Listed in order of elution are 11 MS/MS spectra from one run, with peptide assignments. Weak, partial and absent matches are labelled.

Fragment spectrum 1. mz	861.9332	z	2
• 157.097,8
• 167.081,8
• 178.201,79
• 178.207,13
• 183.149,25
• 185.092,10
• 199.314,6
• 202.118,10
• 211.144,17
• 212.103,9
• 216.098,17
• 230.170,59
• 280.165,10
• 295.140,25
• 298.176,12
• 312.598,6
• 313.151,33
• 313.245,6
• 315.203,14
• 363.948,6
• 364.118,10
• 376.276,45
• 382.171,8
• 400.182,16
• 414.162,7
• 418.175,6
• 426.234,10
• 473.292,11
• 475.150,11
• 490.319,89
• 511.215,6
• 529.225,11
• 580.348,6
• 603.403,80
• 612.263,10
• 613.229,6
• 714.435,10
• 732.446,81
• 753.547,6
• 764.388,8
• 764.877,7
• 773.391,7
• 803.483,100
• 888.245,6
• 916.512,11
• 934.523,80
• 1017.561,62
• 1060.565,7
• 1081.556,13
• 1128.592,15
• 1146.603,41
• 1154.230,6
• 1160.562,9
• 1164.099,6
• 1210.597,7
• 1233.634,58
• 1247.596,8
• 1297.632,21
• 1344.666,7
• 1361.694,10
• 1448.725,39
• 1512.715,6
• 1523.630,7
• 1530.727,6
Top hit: LPSQSEM(ox)MAEINK(tmt)
Match probability: 0.99
Calculated monoisotopic mass: 1721.8531 Da
Error: -0.7 ppm
Cleavages seen: 11 of 12
Explained peaks: {"157.097": "PS-CO internal", "167.081": "PS-H2O internal", "183.149": "a2", "185.092": "PS internal", "211.144": "b2", "216.098": "SQ internal", "230.170": "whole tag", "280.165": "b3-H2O", "295.140": "PSQ-H2O internal", "298.176": "b3", "313.151": "PSQ internal", "364.118": "SEM(ox) internal", "376.276": "y1", "400.182": "PSQS internal", "426.234": "b4", "473.292": "y2-NH3", "490.319": "y2", "529.225": "PSQSE internal", "603.403": "y3", "714.435": "y4-H2O", "732.446": "y4", "803.483": "y5", "916.512": "y6-H2O", "934.523": "y6", "1017.561": "y7-CH4SO", "1081.556": "y7", "1146.603": "y8-CH4SO", "1210.597": "y8", "1233.634": "y9-CH4SO", "1297.632": "y9", "1361.694": "y10-CH4SO", "1448.725": "y11-CH4SO", "1512.715": "y11"}

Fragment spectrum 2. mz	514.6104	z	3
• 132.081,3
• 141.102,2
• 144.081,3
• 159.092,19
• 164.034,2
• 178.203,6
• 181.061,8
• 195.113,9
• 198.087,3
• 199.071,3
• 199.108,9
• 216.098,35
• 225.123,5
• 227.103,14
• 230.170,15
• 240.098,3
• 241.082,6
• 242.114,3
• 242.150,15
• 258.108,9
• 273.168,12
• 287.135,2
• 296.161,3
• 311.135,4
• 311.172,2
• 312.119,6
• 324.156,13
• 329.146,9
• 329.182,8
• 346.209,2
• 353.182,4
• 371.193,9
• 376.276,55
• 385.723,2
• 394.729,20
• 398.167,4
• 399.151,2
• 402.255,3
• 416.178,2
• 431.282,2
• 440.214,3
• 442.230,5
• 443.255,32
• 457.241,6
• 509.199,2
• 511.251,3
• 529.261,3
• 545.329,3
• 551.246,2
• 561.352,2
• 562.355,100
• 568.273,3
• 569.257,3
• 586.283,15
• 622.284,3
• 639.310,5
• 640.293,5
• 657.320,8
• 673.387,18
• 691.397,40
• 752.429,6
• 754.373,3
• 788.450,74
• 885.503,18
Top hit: SQLQEAPPEWK(tmt)
Match probability: 0.99
Calculated monoisotopic mass: 1540.8088 Da
Error: +0.3 ppm
Cleavages seen: 9 of 10
Explained peaks: {"159.092": "imm. W", "195.113": "PP internal", "198.087": "b2-H2O", "199.071": "b2-NH3", "199.108": "PE-CO internal", "216.098": "b2", "227.103": "PE internal", "230.170": "whole tag", "240.098": "QE-H2O internal", "242.150": "QL internal", "258.108": "QE internal", "273.168": "y2-NH3^2", "311.135": "QEA-H2O internal", "311.172": "b3-H2O", "324.156": "PPE internal", "329.146": "QEA internal", "329.182": "b3", "353.182": "LQE-H2O internal", "371.193": "LQE internal", "376.276": "y1", "385.723": "y4-H2O^2", "394.729": "y4^2", "440.214": "b4-NH3", "442.230": "LQEA internal", "443.255": "y5^2", "457.241": "b4", "545.329": "y2-NH3", "562.355": "y2", "568.273": "b5-H2O", "569.257": "b5-NH3", "586.283": "b5", "639.310": "b6-H2O", "640.293": "b6-NH3", "657.320": "b6", "673.387": "y3-H2O", "691.397": "y3", "754.373": "b7", "788.450": "y4", "885.503": "y5"}

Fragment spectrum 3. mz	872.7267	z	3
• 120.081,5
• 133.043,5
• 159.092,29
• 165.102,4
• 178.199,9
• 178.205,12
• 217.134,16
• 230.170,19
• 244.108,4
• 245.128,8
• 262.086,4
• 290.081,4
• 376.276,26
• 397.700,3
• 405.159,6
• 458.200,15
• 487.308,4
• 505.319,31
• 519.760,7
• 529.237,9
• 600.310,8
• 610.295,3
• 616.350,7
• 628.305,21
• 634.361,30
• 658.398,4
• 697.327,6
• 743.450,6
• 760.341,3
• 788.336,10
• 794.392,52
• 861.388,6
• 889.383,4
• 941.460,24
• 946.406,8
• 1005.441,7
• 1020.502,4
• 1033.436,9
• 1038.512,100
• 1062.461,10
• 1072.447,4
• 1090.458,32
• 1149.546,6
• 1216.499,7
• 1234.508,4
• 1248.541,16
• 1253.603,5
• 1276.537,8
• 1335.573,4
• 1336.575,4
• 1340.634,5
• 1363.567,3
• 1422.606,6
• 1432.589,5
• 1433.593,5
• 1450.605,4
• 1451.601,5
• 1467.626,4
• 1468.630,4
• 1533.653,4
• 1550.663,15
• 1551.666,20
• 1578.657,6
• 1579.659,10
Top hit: ERGDAVC(cam)TGSGWSSQPFC(cam)EEK(tmt)
Match probability: 0.99
Calculated monoisotopic mass: 2615.1583 Da
Error: -0.0 ppm
Cleavages seen: 17 of 20
Explained peaks: {"120.081": "imm. F", "133.043": "imm. C(cam)", "159.092": "imm. W", "217.134": "PF-CO internal", "230.170": "whole tag", "244.108": "GW internal", "245.128": "PF internal", "262.086": "C(cam)T internal", "290.081": "C(cam)E internal", "376.276": "y1", "397.700": "y4^2", "405.159": "PFC(cam) internal", "458.200": "b4", "487.308": "y2-H2O", "505.319": "y2", "519.760": "y6^2", "529.237": "b5", "600.310": "a6", "610.295": "b6-H2O", "616.350": "y3-H2O", "628.305": "b6", "634.361": "y3", "760.341": "a7", "788.336": "b7", "794.392": "y4", "861.388": "a8", "889.383": "b8", "941.460": "y5", "946.406": "b9", "1005.441": "a10", "1020.502": "y6-H2O", "1033.436": "b10", "1038.512": "y6", "1062.461": "a11", "1072.447": "b11-H2O", "1090.458": "b11", "1149.546": "y7-NH3", "1248.541": "a12", "1253.603": "y8", "1276.537": "b12", "1335.573": "a13", "1336.575": "a13 13C", "1340.634": "y9", "1363.567": "b13", "1422.606": "a14", "1432.589": "b14-H2O", "1433.593": "b14-H2O 13C", "1450.605": "b14", "1451.601": "b14 13C", "1550.663": "a15", "1551.666": "a15 13C", "1578.657": "b15", "1579.659": "b15 13C"}

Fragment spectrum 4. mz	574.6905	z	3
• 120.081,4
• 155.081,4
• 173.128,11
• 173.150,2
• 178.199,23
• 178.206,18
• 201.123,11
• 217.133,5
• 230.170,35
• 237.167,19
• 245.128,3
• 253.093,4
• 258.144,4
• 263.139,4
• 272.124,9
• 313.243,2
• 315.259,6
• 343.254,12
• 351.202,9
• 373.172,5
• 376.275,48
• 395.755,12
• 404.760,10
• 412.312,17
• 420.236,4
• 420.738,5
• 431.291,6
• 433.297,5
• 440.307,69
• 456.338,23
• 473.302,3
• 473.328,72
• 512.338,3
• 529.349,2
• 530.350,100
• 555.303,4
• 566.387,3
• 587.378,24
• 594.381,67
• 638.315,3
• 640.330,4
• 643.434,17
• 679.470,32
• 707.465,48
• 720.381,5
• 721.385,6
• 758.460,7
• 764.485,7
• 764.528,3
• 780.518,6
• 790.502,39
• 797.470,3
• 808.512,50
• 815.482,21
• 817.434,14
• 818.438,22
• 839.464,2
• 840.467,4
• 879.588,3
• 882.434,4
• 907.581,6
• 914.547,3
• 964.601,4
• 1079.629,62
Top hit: (tmt)-PLPGITVGDIGPK(tmt)
Match probability: 0.98
Calculated monoisotopic mass: 1721.0493 Da
Error: +0.2 ppm
Cleavages seen: 10 of 12
Explained peaks: {"155.081": "PG internal", "173.128": "TV-CO internal", "201.123": "TV internal", "230.170": "whole tag", "237.167": "y2^2", "258.144": "TVG internal", "272.124": "VGD internal", "373.172": "TVGD internal", "376.275": "y1", "412.312": "a2", "440.307": "b2", "473.328": "y2", "512.338": "y3-H2O", "530.350": "y3", "566.387": "a4", "594.381": "b4", "643.434": "y4", "679.470": "a5", "707.465": "b5", "758.460": "y5", "780.518": "a6", "790.502": "b6-H2O", "797.470": "y6-H2O", "808.512": "b6", "815.482": "y6", "879.588": "a7", "907.581": "b7", "914.547": "y7", "964.601": "b8", "1079.629": "b9"}

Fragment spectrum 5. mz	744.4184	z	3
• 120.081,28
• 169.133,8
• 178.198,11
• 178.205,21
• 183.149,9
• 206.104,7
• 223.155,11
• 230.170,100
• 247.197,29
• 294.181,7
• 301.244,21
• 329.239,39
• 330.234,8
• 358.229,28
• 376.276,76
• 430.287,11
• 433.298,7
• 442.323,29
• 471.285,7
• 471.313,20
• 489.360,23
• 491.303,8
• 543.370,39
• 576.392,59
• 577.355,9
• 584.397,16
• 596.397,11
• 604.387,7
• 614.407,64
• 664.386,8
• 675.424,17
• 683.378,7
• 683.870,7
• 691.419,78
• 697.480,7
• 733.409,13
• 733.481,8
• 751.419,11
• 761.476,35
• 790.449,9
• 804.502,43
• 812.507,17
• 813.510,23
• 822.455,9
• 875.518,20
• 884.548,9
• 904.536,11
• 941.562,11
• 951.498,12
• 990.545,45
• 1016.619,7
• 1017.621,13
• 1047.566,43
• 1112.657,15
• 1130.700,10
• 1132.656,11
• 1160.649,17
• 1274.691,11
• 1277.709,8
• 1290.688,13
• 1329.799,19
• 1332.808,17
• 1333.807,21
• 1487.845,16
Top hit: unidentified

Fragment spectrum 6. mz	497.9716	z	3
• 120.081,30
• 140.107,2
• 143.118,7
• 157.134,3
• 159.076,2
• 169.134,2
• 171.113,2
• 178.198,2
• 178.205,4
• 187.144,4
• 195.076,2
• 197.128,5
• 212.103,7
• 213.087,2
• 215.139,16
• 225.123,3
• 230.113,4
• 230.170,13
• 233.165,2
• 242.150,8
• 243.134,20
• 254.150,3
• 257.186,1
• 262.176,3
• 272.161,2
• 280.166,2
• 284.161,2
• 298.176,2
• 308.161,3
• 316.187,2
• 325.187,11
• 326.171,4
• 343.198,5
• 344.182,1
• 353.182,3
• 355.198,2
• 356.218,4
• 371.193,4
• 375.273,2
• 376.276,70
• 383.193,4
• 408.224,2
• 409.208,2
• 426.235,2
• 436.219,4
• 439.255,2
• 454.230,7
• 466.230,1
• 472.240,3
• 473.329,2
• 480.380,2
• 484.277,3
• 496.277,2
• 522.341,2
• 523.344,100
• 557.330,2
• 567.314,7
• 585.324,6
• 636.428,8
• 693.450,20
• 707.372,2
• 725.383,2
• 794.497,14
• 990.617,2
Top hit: IEIQTLTGLFK(tmt)
Match probability: 0.99
Calculated monoisotopic mass: 1490.8911 Da
Error: +1.2 ppm
Cleavages seen: 9 of 10
Explained peaks: {"120.081": "imm. F", "143.118": "GL-CO internal", "159.076": "TG internal", "171.113": "GL internal", "212.103": "QT-H2O internal", "215.139": "a2", "225.123": "b2-H2O", "230.113": "QT internal", "230.170": "whole tag", "242.150": "IQ internal", "243.134": "b2", "254.150": "LTG-H2O internal", "262.176": "y2^2", "272.161": "LTG internal", "298.176": "TLT-H2O internal", "316.187": "TLT internal", "325.187": "IQT-H2O internal", "343.198": "IQT internal", "353.182": "EIQ-H2O internal", "356.218": "b3", "371.193": "EIQ internal", "376.276": "y1", "472.240": "EIQT internal", "484.277": "b4", "523.344": "y2", "557.330": "a5", "567.314": "b5-H2O", "585.324": "b5", "636.428": "y3", "693.450": "y4", "794.497": "y5", "990.617": "y7-H2O"}

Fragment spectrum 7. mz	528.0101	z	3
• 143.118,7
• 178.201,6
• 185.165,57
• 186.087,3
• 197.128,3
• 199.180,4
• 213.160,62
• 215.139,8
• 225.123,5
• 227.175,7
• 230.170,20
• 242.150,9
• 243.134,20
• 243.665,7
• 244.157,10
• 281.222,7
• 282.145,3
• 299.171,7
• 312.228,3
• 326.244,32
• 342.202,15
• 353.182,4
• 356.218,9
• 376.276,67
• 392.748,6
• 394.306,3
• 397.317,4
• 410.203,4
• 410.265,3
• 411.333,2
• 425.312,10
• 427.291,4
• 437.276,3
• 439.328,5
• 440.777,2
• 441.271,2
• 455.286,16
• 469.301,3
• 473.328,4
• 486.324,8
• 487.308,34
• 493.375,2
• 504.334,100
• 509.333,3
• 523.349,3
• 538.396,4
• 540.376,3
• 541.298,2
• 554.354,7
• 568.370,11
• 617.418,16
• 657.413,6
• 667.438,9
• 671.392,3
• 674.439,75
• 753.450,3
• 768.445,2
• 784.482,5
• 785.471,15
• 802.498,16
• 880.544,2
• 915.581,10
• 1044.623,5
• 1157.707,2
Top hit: VLLVLELQGLQK(tmt)
Match probability: 0.99
Calculated monoisotopic mass: 1581.0068 Da
Error: +1.0 ppm
Cleavages seen: 10 of 11
Explained peaks: {"185.165": "a2", "186.087": "QG internal", "199.180": "LL-CO internal", "213.160": "b2", "215.139": "LE-CO internal", "225.123": "LE-H2O internal", "227.175": "LL internal", "230.170": "whole tag", "242.150": "LQ internal", "243.134": "LE internal", "244.157": "y2-NH3^2", "299.171": "LQG internal", "326.244": "b3", "342.202": "VLE internal", "356.218": "LEL internal", "376.276": "y1", "397.317": "a4", "425.312": "b4", "439.328": "LLVL internal", "455.286": "LVLE internal", "486.324": "y2-H2O", "487.308": "y2-NH3", "504.334": "y2", "538.396": "b5", "617.418": "y3", "657.413": "y4-NH3", "667.438": "b6", "674.439": "y4", "785.471": "y5-NH3", "802.498": "y5", "915.581": "y6", "1044.623": "y7", "1157.707": "y8"}

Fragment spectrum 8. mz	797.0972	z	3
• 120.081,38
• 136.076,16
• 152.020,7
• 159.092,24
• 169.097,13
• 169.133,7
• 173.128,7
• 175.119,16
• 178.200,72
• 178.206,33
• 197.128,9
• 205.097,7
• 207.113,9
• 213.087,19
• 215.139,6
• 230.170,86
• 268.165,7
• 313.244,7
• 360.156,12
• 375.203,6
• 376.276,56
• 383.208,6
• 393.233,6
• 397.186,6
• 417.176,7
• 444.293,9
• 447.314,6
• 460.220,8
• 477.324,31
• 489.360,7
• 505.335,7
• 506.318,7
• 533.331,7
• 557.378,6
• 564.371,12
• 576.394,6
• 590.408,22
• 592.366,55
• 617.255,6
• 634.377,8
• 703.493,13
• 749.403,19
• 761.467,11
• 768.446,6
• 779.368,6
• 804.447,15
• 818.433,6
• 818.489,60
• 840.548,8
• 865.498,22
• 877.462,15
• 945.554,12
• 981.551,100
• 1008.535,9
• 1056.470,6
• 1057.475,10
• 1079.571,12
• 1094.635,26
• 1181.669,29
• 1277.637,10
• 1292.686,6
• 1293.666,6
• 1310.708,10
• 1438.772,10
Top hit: SFK(tmt)PDFGAESIYGGFLLGVR
Match probability: 0.99
Calculated monoisotopic mass: 2388.2681 Da
Error: +0.7 ppm
Cleavages seen: 13 of 19
Explained peaks: {"120.081": "imm. F", "136.076": "imm. Y", "175.119": "y1", "205.097": "FG internal", "207.113": "a2", "213.087": "PD internal", "230.170": "whole tag", "360.156": "PDF internal", "375.203": "GGFL internal", "417.176": "PDFG internal", "444.293": "y4", "505.335": "FK(tmt) internal", "557.378": "y5", "564.371": "a3", "592.366": "b3", "617.255": "PDFGAE internal", "761.467": "y7", "804.447": "b5", "818.489": "y8", "981.551": "y9", "1008.535": "b7", "1079.571": "b8", "1094.635": "y10", "1181.669": "y11", "1277.637": "b10-H2O", "1310.708": "y12", "1438.772": "y14"}

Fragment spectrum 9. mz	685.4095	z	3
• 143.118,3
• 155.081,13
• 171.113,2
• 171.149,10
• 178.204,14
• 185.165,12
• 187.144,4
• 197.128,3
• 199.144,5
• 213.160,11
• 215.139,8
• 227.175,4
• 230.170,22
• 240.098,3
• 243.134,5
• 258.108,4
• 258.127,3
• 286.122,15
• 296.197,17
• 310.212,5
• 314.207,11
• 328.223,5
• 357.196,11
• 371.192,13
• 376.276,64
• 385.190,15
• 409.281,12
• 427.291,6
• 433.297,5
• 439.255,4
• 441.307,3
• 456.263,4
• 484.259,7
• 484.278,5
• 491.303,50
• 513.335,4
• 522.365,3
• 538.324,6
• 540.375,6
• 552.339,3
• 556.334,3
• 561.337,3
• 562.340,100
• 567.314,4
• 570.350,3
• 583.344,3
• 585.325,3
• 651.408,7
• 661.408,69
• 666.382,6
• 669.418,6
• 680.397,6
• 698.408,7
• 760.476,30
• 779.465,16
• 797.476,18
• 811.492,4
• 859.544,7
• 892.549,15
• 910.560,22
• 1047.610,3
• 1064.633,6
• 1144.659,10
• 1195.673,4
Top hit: VLTILEQIPGMVVVADK(tmt)
Match probability: 0.99
Calculated monoisotopic mass: 2053.2060 Da
Error: +0.3 ppm
Cleavages seen: 15 of 16
Explained peaks: {"143.118": "VA-CO internal", "155.081": "PG internal", "171.113": "VA internal", "171.149": "VV-CO internal", "185.165": "a2", "187.144": "LT-CO internal", "197.128": "LT-H2O internal", "199.144": "VV internal", "213.160": "b2", "215.139": "LT internal", "227.175": "IL internal", "230.170": "whole tag", "240.098": "EQ-H2O internal", "243.134": "LE internal", "258.108": "EQ internal", "286.122": "PGM internal", "296.197": "b3-H2O", "310.212": "LTI-H2O internal", "314.207": "b3", "328.223": "LTI internal", "371.192": "LEQ internal", "376.276": "y1", "385.190": "PGMV internal", "409.281": "b4-H2O", "427.291": "b4", "441.307": "LTIL internal", "484.259": "PGMVV internal", "484.278": "ILEQ internal", "491.303": "y2", "522.365": "b5-H2O", "540.375": "b5", "562.340": "y3", "651.408": "b6-H2O", "661.408": "y4", "669.418": "b6", "760.476": "y5", "779.465": "b7-H2O", "797.476": "b7", "859.544": "y6", "892.549": "b8-H2O", "910.560": "b8", "1047.610": "y8", "1064.633": "b10", "1144.659": "y9", "1195.673": "b11"}

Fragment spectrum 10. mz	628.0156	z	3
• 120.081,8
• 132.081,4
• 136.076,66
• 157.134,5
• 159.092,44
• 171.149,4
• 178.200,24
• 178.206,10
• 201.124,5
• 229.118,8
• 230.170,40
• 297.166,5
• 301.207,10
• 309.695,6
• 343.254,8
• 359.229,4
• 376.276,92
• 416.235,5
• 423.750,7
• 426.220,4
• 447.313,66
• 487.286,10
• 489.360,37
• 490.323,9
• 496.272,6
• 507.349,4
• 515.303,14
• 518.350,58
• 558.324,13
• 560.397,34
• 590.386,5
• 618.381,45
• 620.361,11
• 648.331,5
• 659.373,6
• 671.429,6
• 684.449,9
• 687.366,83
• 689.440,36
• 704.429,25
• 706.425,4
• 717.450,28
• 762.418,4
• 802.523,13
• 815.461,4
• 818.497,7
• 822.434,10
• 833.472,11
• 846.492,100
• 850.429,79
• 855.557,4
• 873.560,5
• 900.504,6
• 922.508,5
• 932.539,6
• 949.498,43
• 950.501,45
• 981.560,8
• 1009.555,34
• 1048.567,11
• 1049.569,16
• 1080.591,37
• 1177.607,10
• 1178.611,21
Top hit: (tmt)-AWAEYVVEWAAK(tmt) at M+1
Match probability: 0.99
Calculated monoisotopic mass: 1880.0238 Da
Cleavages seen: 11 of 11
Explained peaks: {"136.076": "imm. Y", "159.092": "imm. W", "201.124": "VE-CO internal", "229.118": "VE internal", "230.170": "whole tag", "301.207": "b1", "376.276": "y1", "447.313": "y2", "487.286": "b2", "518.350": "y3", "558.324": "b3", "659.373": "a4", "687.366": "b4", "704.429": "y4", "815.461": "y5-H2O", "822.434": "a5", "833.472": "y5", "850.429": "b5", "932.539": "y6", "949.498": "b6", "950.501": "b6 13C", "1048.567": "b7", "1049.569": "b7 13C", "1177.607": "b8", "1178.611": "b8 13C"}

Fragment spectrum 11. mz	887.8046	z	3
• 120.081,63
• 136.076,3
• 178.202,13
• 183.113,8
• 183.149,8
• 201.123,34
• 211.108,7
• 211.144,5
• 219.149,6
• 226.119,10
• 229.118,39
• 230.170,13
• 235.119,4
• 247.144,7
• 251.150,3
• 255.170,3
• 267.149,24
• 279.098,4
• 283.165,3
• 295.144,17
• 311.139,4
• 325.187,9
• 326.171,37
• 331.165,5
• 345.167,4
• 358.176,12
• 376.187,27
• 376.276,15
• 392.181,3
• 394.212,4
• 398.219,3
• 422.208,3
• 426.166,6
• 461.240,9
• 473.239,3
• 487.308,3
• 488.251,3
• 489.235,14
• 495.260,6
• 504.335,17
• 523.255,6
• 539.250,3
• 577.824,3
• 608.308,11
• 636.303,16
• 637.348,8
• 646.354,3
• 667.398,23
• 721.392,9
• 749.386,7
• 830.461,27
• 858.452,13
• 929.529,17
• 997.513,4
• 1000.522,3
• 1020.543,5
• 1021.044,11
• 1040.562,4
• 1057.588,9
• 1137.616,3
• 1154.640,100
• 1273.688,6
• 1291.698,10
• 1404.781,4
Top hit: EVFFVPLDYFLHPQVYYQK(tmt)
Match probability: 0.99
Calculated monoisotopic mass: 2660.3882 Da
Error: +1.4 ppm
Cleavages seen: 13 of 18
Explained peaks: {"120.081": "imm. F", "136.076": "imm. Y", "183.149": "PL-CO internal", "201.123": "a2", "211.108": "b2-H2O", "211.144": "PL internal", "219.149": "VF-CO internal", "226.119": "PQ internal", "229.118": "b2", "230.170": "whole tag", "235.119": "HP internal", "247.144": "VF internal", "251.150": "LH internal", "267.149": "FF-CO internal", "279.098": "DY internal", "295.144": "FF internal", "311.139": "YF internal", "325.187": "PQV internal", "326.171": "PLD internal", "358.176": "b3-H2O", "376.187": "b3", "376.276": "y1", "392.181": "LDY internal", "394.212": "VFF internal", "398.219": "FLH internal", "426.166": "DYF internal", "487.308": "y2-NH3", "488.251": "PQVY internal", "489.235": "PLDY internal", "495.260": "a4", "504.335": "y2", "523.255": "b4", "539.250": "LDYF internal", "577.824": "y7^2", "636.303": "PLDYF internal", "646.354": "y8^2", "667.398": "y3", "749.386": "PLDYFL internal", "830.461": "y4", "929.529": "y5", "1020.543": "y14^2", "1021.044": "y14^2 13C", "1040.562": "y6-NH3", "1057.588": "y6", "1137.616": "y7-NH3", "1154.640": "y7", "1291.698": "y8", "1404.781": "y9"}

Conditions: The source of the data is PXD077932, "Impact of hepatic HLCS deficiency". The analysed material came from Mus musculus. Experimental condition: run type: fraction series; material: liver; genotype: Hlcs floxed; time: 24 h fasted; tmt mix: eGFP-injected control and iCre-injected Hlcs liver knockout; fraction: 11. The proteins underwent trypsin digestion. Acquisition: HCD on Orbitrap Fusion Lumos.